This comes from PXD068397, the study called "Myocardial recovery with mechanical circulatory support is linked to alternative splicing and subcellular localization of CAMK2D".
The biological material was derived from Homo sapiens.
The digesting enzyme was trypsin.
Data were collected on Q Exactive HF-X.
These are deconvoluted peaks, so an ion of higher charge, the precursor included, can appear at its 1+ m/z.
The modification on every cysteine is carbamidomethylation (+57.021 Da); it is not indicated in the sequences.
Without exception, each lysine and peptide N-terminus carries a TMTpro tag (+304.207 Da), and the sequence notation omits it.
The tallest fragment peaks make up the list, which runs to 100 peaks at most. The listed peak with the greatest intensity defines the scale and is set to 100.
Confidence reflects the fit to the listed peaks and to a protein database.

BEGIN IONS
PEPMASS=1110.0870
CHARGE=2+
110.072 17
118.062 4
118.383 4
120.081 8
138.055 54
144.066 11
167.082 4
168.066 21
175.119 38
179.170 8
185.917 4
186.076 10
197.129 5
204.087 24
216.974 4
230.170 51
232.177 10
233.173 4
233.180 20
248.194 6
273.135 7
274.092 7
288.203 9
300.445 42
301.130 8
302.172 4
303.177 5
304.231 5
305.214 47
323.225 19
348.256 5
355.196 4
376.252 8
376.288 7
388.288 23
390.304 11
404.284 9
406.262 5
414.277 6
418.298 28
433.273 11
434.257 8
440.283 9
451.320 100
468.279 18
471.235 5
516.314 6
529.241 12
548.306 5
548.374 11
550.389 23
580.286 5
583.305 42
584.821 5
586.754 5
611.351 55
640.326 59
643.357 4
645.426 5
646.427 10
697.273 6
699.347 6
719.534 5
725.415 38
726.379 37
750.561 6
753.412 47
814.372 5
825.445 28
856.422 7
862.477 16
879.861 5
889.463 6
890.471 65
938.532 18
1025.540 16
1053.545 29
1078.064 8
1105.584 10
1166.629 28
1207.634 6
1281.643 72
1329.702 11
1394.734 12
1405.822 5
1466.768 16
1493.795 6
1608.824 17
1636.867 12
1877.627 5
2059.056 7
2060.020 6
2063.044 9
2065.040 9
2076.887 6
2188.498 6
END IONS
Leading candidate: YDGIHYLDIVDCK
Conf.: 0.99
Formula: C88[13C]14H157N19[15N]4O29S
Precursor mass error: +0.2 ppm
Intensity explained: 50%
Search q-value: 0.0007
Source protein: Titin (TTN, Q8WZ42)
Species: Homo sapiens
What each peak is:
imm H: 110.07
int. HY-28: 273.14
int. HY: 301.13
tag ion: 305.21
a1: 440.28
y1: 451.32
b1: 468.28
int. GIHY: 471.24
int. HYLD: 529.24
b2: 583.31
y2: 611.35
b3: 640.33
a4: 725.42
y3: 726.38
b4: 753.41
y4: 825.45
a5: 862.48
b5: 890.47
y5: 938.53
b8: 1281.64
y8: 1329.70
b9: 1394.73
y9: 1466.77
b10: 1493.80
b11: 1608.82
y11: 1636.87